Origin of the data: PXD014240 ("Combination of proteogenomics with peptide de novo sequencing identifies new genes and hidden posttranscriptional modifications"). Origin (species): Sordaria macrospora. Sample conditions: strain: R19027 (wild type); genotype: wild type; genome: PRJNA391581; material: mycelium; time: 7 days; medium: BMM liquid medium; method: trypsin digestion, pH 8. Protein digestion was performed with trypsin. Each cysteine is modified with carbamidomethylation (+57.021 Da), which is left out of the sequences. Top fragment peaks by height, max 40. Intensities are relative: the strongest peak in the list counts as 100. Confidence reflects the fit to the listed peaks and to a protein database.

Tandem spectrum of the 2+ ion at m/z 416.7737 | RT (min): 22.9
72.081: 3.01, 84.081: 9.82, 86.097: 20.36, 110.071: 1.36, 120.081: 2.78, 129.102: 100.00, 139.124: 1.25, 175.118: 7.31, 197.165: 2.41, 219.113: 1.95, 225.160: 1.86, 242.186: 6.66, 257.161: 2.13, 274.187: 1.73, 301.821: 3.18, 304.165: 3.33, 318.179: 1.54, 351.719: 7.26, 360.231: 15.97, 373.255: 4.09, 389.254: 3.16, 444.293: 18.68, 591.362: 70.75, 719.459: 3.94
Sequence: IKFAVVR
Conf.: 0.99
Matched intensity: 62% | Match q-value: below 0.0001 | From protein: ubiquitinyl hydrolase 1 (SMACR_02643, A0A8S9A397) | Organism: Sordaria macrospora
Ions assigned:
72.081: 3.01 <immonium V>, 84.081: 9.82 <immonium K-NH3>, 86.097: 20.36 <immonium L/I>, 110.071: 1.36 <n/a>, 120.081: 2.78 <immonium F>, 129.102: 100.00 <n/a>, 139.124: 1.25 <n/a>, 175.118: 7.31 <y_1>, 197.165: 2.41 <n/a>, 219.113: 1.95 <internal FA>, 225.160: 1.86 <b_2-NH3>, 242.186: 6.66 <b_2>, 257.161: 2.13 <y_2-NH3>, 274.187: 1.73 <y_2>, 301.821: 3.18 <n/a>, 304.165: 3.33 <n/a>, 318.179: 1.54 <internal FAV>, 351.719: 7.26 <y_6-NH3^2+>, 360.231: 15.97 <y_6^2+>, 373.255: 4.09 <y_3>, 389.254: 3.16 <b_3>, 444.293: 18.68 <y_4>, 591.362: 70.75 <y_5>, 719.459: 3.94 <y_6>